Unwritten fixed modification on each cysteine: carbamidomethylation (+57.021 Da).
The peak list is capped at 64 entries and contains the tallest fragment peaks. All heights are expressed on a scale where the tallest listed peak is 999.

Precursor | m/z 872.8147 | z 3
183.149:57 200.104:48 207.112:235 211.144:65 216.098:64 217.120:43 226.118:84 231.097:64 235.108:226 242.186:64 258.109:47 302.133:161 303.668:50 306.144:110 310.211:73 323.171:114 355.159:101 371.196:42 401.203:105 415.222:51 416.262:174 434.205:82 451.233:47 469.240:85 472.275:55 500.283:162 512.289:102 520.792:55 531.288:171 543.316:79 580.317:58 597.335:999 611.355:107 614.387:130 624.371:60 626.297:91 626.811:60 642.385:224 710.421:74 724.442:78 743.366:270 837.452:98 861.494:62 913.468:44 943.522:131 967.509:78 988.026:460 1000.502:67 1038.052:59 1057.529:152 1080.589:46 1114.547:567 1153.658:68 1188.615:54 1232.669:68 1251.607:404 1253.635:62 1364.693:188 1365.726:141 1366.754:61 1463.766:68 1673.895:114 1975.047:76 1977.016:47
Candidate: KLTEAVPGFPIVLHGGSGIPDDQIR [90%]
Modifications: none | Mass error: +5.8 ppm | Share of listed intensity explained: 56% | Backbone bonds with an ion: 16 of 24 | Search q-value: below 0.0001 | From protein: Fructose-bisphosphate aldolase (fbaA, Q8DWG0) | Position in protein: 195-219 | Taxon: Streptococcus mutans | Measured neutral mass: 2615.422 Da
Peak assignments: y11 = 1114.547, y19²⁺ = 988.026, y12 = 1251.607, y6 = 743.366, b6 = 642.385, y13 = 1364.693, y3 = 416.262, y4 = 531.288, int. TEA = 302.133, y10 = 1057.529, b9 = 943.522, a6 = 614.387, y16 = 1673.895, int. PGFPIV = 611.355, int. TEAV = 401.203, int. PGFPI = 512.289, y16²⁺ = 837.452, b5 = 543.316, y19 = 1975.047, int. PIV = 310.211, y14 = 1463.766, b11 = 1153.658, y9 = 1000.502, int. PI = 211.144, int. TE = 231.097, b2 = 242.186, b6-H2O = 624.371, int. PI-CO = 183.149, b10²⁺ = 520.792, b4 = 472.275, int. LTEA = 415.222, y8 = 913.468
Probable second peptide in the scan: SFAQPQESTTLESQLEQLPPQQK, 3+, precursor 872.10. Ions: b2 = 235.108, b3 = 306.144, b4 = 434.205, y4 = 500.283, y5 = 597.335, y6 = 710.421

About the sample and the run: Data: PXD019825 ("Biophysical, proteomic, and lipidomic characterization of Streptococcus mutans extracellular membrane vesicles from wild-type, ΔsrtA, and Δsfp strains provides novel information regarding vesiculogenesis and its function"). Sample: Streptococcus mutans serotype C. Experimental condition: material: cytoplasmic membrane; medium: Terleckyj defined medium; genotype: wild type. The protease used was trypsin. Instrument of acquisition: Q Exactive HF.